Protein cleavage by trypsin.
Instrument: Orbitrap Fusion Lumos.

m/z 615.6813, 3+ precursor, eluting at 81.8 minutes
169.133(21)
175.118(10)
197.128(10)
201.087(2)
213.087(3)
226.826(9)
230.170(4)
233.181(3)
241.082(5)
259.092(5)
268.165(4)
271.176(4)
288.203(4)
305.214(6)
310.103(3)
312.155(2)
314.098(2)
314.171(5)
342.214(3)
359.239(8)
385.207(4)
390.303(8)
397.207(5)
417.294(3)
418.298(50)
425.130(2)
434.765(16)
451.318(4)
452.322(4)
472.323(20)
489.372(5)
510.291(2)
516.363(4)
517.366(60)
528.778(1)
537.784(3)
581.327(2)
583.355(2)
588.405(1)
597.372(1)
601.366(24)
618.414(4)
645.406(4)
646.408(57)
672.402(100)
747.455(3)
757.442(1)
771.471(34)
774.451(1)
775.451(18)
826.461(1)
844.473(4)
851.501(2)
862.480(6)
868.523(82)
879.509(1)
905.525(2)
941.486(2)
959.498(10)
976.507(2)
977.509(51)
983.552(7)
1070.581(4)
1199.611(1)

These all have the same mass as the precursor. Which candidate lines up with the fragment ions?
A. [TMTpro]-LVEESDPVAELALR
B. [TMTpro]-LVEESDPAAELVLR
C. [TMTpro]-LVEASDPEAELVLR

A = [TMTpro]-LVEESDPVAELALR. Totals of matched b and y ions: 17 for A, 14 for B and 6 for C.

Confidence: high, 99%
Peak identities:
| m/z | ion |
|---|---|
| 175.118 | y1 |
| 288.203 | y2 |
| 359.239 | y3 |
| 472.323 | y4 |
| 601.366 | y5 |
| 672.402 | y6 |
| 771.471 | y7 |
| 868.523 | y8 |
| 434.765 | y8(2+) |
| 983.552 | y9 |
| 1070.581 | y10 |
| 418.298 | b1 |
| 517.366 | b2 |
| 646.408 | b3 |
| 775.451 | b4 |
| 862.480 | b5 |
| 977.509 | b6 |
| 271.176 | y2-NH3 |
| 342.214 | y3-NH3 |
| 583.355 | y5-H2O |
| 851.501 | y8-NH3 |
| 757.442 | b4-H2O |
| 844.473 | b5-H2O |
| 959.498 | b6-H2O |
| 390.303 | a1 |
| 489.372 | a2 |
| 618.414 | a3 |
| 747.455 | a4 |
| 169.133 | internal PV-CO |
| 197.128 | internal PV |
| 201.087 | internal AE |
| 213.087 | internal DP |
| 241.082 | internal EE-H2O |
| 259.092 | internal EE |
| 268.165 | internal PVA |
| 312.155 | internal DPV |
| 314.171 | internal AEL |
| 385.207 | internal AELA |
| 397.207 | internal PVAE |
| 510.291 | internal PVAEL |
| 581.327 | internal PVAELA |
| 305.214 | intact tag |